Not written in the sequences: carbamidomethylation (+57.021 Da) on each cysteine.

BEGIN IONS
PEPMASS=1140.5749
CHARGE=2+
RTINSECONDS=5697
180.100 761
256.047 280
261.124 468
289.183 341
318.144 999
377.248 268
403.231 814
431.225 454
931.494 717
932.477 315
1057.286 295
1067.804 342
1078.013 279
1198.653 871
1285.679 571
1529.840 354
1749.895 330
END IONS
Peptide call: IM[Oxidation]GITGYQDSPAVTLADLEAAK
Confidence in the match: highly likely, 90%
Theoretical neutral mass: 2279.1355 Da | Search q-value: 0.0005 | Observed mass: 2279.135 Da
Annotated peaks:
261.124  b2
289.183  y3
318.144  b3
403.231  a4
431.225  b4
931.494  y9
1198.653  y12
1285.679  y13

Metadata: Recorded for this sample: organism: Nicotiana benthamiana. Digestion: trypsin. Spectra were recorded on Orbitrap Exploris 480 using HCD fragmentation.